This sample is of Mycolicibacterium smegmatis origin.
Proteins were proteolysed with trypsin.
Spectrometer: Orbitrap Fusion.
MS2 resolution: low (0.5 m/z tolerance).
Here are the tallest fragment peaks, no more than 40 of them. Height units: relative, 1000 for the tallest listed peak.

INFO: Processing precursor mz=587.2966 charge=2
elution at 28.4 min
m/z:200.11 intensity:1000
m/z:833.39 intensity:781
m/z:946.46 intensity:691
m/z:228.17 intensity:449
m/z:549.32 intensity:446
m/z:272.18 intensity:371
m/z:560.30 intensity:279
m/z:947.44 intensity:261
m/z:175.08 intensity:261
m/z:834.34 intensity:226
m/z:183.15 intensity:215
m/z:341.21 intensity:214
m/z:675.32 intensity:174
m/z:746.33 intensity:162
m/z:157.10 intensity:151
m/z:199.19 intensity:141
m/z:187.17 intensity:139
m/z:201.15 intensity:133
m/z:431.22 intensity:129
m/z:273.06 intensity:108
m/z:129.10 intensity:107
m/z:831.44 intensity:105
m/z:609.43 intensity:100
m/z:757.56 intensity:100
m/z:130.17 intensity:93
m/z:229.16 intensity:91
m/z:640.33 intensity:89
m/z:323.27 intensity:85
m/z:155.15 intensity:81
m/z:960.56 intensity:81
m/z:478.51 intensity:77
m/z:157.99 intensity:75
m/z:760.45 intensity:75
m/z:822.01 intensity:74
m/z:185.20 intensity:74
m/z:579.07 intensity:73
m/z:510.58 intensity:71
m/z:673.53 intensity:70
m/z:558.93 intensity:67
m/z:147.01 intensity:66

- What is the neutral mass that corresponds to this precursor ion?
  First m/z − 1.00728, then × 2: 1172.579 Da.

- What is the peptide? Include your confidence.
  NLISADEQQR
How sure: confident, 99%

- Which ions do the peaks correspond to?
  200.11 a2+ | 833.39 y7+ | 946.46 y8+ | 228.17 b2+ | 560.30 y4+ | 947.44 y8+ 13C | 175.08 y1+ | 834.34 y7+ 13C | 341.21 b3+ | 675.32 y5+ | 746.33 y6+ | 157.10 y1-H2O+ | 431.22 y3+ | 323.27 b3-H2O+ | 579.07 precursor-NH3++

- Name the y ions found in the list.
  y1, y3, y4, y5, y6, y7 and y8.

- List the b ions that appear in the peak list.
  b2 and b3.